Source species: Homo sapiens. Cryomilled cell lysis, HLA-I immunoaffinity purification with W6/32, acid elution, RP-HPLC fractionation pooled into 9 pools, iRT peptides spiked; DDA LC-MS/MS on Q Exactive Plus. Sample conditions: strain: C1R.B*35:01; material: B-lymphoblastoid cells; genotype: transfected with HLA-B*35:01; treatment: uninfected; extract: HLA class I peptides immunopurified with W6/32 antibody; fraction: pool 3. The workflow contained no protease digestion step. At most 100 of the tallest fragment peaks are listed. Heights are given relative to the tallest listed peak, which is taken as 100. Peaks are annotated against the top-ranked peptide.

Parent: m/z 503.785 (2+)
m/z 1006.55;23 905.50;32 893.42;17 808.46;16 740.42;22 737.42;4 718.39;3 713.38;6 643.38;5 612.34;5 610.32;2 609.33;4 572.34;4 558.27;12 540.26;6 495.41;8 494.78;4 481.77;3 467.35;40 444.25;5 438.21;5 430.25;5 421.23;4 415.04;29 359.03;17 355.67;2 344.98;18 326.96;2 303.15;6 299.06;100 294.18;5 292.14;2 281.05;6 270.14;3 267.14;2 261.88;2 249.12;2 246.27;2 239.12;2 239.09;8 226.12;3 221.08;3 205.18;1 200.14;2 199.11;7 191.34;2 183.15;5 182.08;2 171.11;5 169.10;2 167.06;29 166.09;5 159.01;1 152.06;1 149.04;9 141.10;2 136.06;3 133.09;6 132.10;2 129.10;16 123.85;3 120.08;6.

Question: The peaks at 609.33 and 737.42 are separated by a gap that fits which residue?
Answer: A gap of 128.09 fits lysine (K), residue mass 128.09.

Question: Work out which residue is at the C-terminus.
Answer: Phenylalanine (F)

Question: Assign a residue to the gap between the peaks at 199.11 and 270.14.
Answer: That is a gap of 71.03, so it matches alanine (A) (residue mass 71.04).

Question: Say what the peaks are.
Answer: 120.08 -> immonium F; 166.09 -> y1; 171.11 -> a2; 199.11 -> b2; 270.14 -> b3; 294.18 -> y2; 421.23 -> b8++; 444.25 -> y8-H2O++; 494.78 -> p-H2O++; 609.33 -> y5; 713.38 -> b7; 737.42 -> y6; 808.46 -> y7; 905.50 -> y8

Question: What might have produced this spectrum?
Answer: TPAKSLDKF [99%]

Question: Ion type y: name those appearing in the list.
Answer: y1, y2, y5, y6, y7 and y8.

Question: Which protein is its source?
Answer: 2'-5'-oligoadenylate synthase 1 (OAS1, P00973), residues 7 to 15.